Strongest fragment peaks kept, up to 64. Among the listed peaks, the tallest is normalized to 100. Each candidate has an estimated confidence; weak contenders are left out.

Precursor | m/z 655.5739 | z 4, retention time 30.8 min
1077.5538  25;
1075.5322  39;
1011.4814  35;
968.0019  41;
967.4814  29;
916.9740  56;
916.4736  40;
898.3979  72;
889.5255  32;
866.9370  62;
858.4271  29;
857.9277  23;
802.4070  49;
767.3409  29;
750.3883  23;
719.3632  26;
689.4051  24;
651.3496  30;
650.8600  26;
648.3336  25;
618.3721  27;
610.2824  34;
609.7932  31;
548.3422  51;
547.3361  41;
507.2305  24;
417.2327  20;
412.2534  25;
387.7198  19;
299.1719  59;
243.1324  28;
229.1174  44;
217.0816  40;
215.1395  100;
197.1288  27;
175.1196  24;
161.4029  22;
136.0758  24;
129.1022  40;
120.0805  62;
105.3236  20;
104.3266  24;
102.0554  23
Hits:
1) EILDTDTVEYEGHDISLAAPFKR (90%)
PTMs: none | Molecular formula: C116H179N29O40 | Theoretical neutral mass: 2618.2864 Da | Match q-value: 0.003 | Protein match: Lysine--tRNA ligase (lysS, A0A4P9C887) | Protein's organism: Eubacterium maltosivorans | Neutral mass: 2618.266 Da | Order not fixed by the main ion series: E1-I2, L3-T7, Y10-I15, S16-L17, P20-K22
Identified fragments:
175.1196	y1
547.3361	y4
618.3721	y5
689.4051	y6
889.5255	y8
802.4070	y14(2+)
866.9370	y15(2+)
916.4736	y16(2+)
243.1324	b2
857.9277	y15-18(2+)
858.4271	y15-17(2+)
102.0554	a1
215.1395	a2
120.0805	imm F
136.0758	imm Y
916.9740	y16(2+) isotope

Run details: In terms of species, the sample is from Eubacterium maltosivorans. Eubacterium maltosivorans, a human gut bacterium, was grown on different quaternary amines (carnitine, choline, betaine) and a further condition to identify proteins such as trimethylamine methyltransferases and bacterial microcompartment proteins involved in their degradation. Each condition was done in two biological replicates and analysed by shotgun proteomics. Sample conditions: material: cells; medium: basal medium with 2.5 g/L peptone and 2.5 g/L yeast extract; time: late exponential phase. Proteins were subjected to digestion with trypsin. Note that the data were acquired on Orbitrap Exploris 480 with HCD fragmentation.